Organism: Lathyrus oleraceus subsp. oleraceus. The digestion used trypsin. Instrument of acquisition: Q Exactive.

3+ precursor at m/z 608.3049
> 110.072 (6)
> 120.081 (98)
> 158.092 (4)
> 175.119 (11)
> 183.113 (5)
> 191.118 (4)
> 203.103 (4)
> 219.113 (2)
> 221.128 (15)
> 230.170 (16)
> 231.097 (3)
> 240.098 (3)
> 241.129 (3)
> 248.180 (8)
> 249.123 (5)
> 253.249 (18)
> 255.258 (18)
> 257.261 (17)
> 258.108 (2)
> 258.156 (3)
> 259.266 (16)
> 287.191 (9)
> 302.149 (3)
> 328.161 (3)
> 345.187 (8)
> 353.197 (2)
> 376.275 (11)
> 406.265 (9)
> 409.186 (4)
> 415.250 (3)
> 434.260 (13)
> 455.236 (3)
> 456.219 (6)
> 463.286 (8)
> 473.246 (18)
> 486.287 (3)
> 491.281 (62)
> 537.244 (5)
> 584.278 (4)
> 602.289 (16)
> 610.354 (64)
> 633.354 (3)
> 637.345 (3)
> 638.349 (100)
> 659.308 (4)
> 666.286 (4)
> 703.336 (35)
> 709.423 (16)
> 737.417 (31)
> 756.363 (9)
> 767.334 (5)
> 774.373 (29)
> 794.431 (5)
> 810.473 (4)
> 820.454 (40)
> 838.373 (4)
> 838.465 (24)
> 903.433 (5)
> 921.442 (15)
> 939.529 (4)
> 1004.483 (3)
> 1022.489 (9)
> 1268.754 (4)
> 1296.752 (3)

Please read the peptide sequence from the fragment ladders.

Neutral mass 1821.893 Da (precursor m/z 608.3049, 3+).

From a start of water plus a proton (19.018), the y ions read from the C-terminal end:
y1 175.119: +156.101 = R
y3 409.186: +234.067 = a gap, perhaps C + M, or M(+15.99) + S
y4 537.244: +128.058 = Q
y5 666.286: +129.042 = E
y6 767.334: +101.048 = T
y7 838.373: +71.039 = A
From the final y ion to the full peptide (MH+): 984.53 = a gap, left open

b series, N-terminal end first, starting from the mass of a proton (1.007):
b1 287.191: +286.184 = G with the terminal +229.16
b2 434.260: +147.069 = F
b3 491.281: +57.021 = G
b4 638.349: +147.068 = F
b5 737.417: +99.068 = V
b6 838.465: +101.048 = T

From b 838.465, y 838.373 and the neutral mass: 147.07 = F

So far the sequence reads [+229.1629]-GFGFVTFATEQ[234.067 Da]R, with masses in place of the unread parts.

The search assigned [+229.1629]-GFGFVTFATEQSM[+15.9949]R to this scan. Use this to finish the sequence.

Gap 234.067 -> SM[+15.9949] (234.067)
Peptide mass: 1821.892 Da (calculated).

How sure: 99%
Fragment assignments:
  175.119 y1
  409.186 y3
  537.244 y4
  666.286 y5
  767.334 y6
  838.373 y7
  287.191 b1
  434.260 b2
  491.281 b3
  638.349 b4
  737.417 b5
  838.465 b6
  158.092 y1-17
  258.156 y2-64
  345.187 y3-64
  473.246 y4-64
  602.289 y5-64
  703.336 y6-64
  774.373 y7-64
  921.442 y8-64
  1022.489 y9-64
  584.278 y10-18(2+)
  820.454 b6-18
  406.265 a2
  463.286 a3
  610.354 a4
  709.423 a5
  810.473 a6
  191.118 internal-FA-28
  203.103 internal-TE-28
  219.113 internal-FA
  221.128 internal-TF-28
  231.097 internal-TE
  240.098 internal-EQ-18
  249.123 internal-TF
  258.108 internal-EQ
  120.081 Imm-F
  230.170 tag ion